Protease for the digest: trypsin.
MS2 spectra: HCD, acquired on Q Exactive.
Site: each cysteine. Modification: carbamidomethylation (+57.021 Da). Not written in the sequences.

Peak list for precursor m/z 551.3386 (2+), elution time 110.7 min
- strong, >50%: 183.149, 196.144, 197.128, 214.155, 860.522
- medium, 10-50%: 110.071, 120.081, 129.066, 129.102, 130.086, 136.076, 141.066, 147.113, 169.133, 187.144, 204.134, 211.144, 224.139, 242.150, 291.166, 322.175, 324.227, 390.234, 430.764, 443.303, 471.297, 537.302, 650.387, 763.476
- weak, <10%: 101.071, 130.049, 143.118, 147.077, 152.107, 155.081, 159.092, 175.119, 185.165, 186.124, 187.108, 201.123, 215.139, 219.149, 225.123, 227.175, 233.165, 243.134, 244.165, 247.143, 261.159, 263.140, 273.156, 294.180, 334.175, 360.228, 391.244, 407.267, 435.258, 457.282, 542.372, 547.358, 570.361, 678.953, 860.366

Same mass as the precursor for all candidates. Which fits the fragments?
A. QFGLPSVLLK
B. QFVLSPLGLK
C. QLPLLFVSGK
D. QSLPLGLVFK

Answer: C
b and y ions matched in the spectrum: 1 for A, 1 for B, 10 for C and 2 for D.

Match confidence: 99%
Explained peaks: 147.113 -> y1; 204.134 -> y2; 291.166 -> y3; 390.234 -> y4; 537.302 -> y5; 650.387 -> y6; 763.476 -> y7; 860.522 -> y8; 430.764 -> y8(2+); 242.150 -> b2; 129.102 -> y1-H2O; 130.086 -> y1-NH3; 186.124 -> y2-H2O; 187.108 -> y2-NH3; 273.156 -> y3-H2O; 224.139 -> b2-H2O; 225.123 -> b2-NH3; 322.175 -> b3-NH3; 435.258 -> b4-NH3; 547.358 -> b5-H2O; 101.071 -> a1; 214.155 -> a2; 183.149 -> LP-CO internal; 211.144 -> LP internal; 219.149 -> FV-CO internal; 227.175 -> LL internal; 233.165 -> LF-CO internal; 247.143 -> FV internal; 261.159 -> LF internal; 324.227 -> LPL internal; 334.175 -> FVS internal; 360.228 -> LFV internal; 471.297 -> PLLF internal; 570.361 -> PLLFV internal; 120.081 -> imm(F)